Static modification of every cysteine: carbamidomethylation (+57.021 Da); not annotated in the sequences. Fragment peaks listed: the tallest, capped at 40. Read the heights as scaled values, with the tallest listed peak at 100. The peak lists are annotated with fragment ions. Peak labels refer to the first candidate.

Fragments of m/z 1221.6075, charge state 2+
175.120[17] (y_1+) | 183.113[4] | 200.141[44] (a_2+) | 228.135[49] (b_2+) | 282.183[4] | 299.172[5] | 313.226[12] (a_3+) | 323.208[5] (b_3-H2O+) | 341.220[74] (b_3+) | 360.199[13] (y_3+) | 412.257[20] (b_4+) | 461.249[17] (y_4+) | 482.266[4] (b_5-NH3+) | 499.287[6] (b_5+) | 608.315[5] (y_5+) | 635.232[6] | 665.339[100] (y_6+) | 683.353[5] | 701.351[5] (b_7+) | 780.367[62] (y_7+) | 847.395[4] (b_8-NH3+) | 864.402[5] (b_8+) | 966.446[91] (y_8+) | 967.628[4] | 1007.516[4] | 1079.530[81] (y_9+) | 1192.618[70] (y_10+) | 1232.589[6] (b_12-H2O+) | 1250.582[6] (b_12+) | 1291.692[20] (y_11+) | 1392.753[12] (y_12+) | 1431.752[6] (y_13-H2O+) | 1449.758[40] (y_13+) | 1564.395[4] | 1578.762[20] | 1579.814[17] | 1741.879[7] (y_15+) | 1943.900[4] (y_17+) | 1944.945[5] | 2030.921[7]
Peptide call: NLLASSDYEGTVILWDGFTGQR, probability 0.99
Explained intensity: 90%
Cleavages seen: 18 of 21
Protein match: E3 ubiquitin-protein ligase COP1 (COP1, Q8NHY2)
Residues: 484-505
Organism: Homo sapiens
Observed mass: 2441.200 Da
Order not shown by the fragments: N1-L2, S6-D7, G20-Q21

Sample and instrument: The analysed material came from Homo sapiens. Cleaved with trypsin. The experiment used HCD for fragmentation.